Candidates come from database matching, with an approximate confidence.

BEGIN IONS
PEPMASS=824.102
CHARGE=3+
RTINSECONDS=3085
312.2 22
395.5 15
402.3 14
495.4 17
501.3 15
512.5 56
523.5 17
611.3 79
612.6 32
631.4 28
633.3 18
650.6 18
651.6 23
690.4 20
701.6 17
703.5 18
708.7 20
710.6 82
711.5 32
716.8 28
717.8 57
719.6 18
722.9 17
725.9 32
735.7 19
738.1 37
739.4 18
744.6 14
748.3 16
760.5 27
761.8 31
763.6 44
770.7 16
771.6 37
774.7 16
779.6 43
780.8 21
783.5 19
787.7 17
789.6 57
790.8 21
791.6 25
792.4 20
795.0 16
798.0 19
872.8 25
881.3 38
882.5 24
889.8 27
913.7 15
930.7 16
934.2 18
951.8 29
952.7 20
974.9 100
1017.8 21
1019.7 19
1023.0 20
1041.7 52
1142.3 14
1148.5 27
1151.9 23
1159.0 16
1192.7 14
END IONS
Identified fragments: {"974.9": "y17(2+)", "710.6": "y6", "611.3": "y5", "512.5": "y4", "881.3": "b17(2+)", "711.5": "y6 13C", "951.8": "y8", "760.5": "b15(2+)", "791.6": "y13(2+)", "1151.9": "y10", "651.6": "b13-H2O(2+)", "312.2": "y2", "1017.8": "b11", "952.7": "y8 13C", "719.6": "b8", "495.4": "y4-NH3 or a6", "523.5": "b6", "701.6": "b8-H2O", "930.7": "b18(2+)"}
Plausible peptides:
#1 AVAGSHPVAVQC(+71.04)QEAQLVVTVHR (0.70)
#2 none of these (0.30)
Observed mass: 2469.284 Da

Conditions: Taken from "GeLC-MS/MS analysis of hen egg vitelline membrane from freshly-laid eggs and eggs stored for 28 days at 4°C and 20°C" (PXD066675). The analysed material came from Gallus gallus. The study asks how the proteome of the hen egg vitelline membrane changes during 28 days of egg storage at 4 °C and at 20 °C. Membranes from freshly laid eggs and from stored eggs were pooled (six pools of four eggs per condition) and analysed by label-free GeLC-MS/MS in technical triplicate. Peptides were produced with trypsin as the protease. For these measurements the instrument was LTQ Orbitrap Velos. Fragment masses are of low resolution, good to about 0.5 m/z.